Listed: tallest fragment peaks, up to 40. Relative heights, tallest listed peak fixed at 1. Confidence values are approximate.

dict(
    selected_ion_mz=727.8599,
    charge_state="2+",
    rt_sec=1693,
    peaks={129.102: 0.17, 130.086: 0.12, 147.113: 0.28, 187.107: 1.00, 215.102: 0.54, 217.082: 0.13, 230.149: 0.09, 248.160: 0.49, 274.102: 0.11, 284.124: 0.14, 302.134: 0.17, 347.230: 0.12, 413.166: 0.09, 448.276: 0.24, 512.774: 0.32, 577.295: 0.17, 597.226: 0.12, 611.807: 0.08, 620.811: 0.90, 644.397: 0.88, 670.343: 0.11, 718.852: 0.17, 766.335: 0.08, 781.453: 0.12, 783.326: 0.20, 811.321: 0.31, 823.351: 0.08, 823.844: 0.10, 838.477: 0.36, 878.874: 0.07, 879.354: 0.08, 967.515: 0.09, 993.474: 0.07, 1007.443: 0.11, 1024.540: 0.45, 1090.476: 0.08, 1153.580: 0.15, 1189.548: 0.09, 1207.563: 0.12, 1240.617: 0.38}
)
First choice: DVSEGEGHPVTVTK
Probability correct: 0.99
Mods: none; Calculated mass: 1453.7049 Da; Bonds covered: 12 of 13; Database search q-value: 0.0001; Measured neutral mass: 1453.705 Da; Residues the ladder does not order: P9-V10
Fragment annotation: 187.11 a2, 620.81 y12^2+, 644.40 y6, 215.10 b2, 248.16 y2, 1024.54 y10, 1240.62 y12, 838.48 y8, 512.77 y10^2+, 811.32 b8, 147.11 y1, 448.28 y4, 783.33 a8, 718.85 prec-H2O^2+, 302.13 b3, 577.30 y11^2+, 129.10 y1-H2O, 1153.58 y11, 284.12 b3-H2O, 217.08 internal SE, 781.45 y7, 347.23 y3, 130.09 y1-NH3, 1207.56 b12, 1007.44 b10, 274.10 internal SEG, 670.34 y13^2+, 230.15 y2-H2O, 1189.55 b12-H2O, 967.52 y9, 413.17 b4-H2O, 611.81 y12-H2O^2+, 1090.48 b11-H2O

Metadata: The biological source of the sample is Marchantia polymorpha. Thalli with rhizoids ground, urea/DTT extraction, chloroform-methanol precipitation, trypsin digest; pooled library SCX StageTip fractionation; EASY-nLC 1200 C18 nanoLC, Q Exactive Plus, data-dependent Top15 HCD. The sample: run type: fraction series; material: thallus with rhizoids; pooled conditions: Tak-1, Tak-2, Mpfer-1, Mpmri-1; extract: strong cation exchange fractionation; fraction: SCX fraction 5. Digestion protease: trypsin. Acquired on Q Exactive Plus with HCD.